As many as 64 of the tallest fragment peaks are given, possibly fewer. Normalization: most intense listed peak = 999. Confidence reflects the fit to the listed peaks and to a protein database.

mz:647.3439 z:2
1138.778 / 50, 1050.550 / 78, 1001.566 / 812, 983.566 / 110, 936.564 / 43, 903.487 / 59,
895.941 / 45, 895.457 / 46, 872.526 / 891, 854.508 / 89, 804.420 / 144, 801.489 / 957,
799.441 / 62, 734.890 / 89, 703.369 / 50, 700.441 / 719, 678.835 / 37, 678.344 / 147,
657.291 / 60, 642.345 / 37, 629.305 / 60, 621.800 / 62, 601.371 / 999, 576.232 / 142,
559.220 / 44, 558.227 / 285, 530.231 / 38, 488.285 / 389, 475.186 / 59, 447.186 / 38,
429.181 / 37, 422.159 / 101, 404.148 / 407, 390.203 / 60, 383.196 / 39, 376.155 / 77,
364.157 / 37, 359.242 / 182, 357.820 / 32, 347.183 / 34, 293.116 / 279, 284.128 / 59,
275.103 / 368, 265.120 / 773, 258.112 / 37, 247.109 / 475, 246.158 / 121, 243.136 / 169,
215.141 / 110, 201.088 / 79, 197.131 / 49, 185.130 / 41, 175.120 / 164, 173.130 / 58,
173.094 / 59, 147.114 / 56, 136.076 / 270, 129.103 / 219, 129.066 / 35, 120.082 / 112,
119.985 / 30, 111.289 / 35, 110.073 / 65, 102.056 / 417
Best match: EYEATVLELAR (0.99)
Modified residues: none
Calculated monoisotopic mass: 1292.6612 Da
Precursor mass error: +9.3 ppm
Matched intensity: 74%
Source protein: B12-binding domain-containing radical SAM protein (C3Y92_18895, A0A4P6HPH0)
Protein positions: 134-144
Order not shown by the fragments: E1-Y2
Peaks accounted for:
102.056 a1
136.076 immonium Y
173.094 internal AT
175.120 y1
185.130 internal LA
201.088 internal EA
215.141 internal LE-28
243.136 internal LE
246.158 y2
265.120 a2
275.103 b2-18
293.116 b2
359.242 y3
404.148 b3-18
422.159 b3
475.186 b4-18
488.285 y4
576.232 b5-18
601.371 y5
700.441 y6
801.489 y7
854.508 y8-18
872.526 y8
983.566 y9-18
1001.566 y9

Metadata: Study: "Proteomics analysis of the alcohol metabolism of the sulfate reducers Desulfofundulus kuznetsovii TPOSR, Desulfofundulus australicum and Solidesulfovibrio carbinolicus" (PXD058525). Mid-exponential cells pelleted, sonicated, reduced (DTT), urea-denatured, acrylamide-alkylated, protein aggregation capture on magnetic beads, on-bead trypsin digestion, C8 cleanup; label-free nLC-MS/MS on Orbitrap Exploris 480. Experimental condition: material: cells; genotype: wild type; treatment: electron donor: ethanol; dose: 20 mM; medium: sulfate basal medium with cobalt and vitamin B12; time: mid-exponential phase. Cleaved with trypsin. MS2 spectra: HCD, acquired on Orbitrap Exploris 480.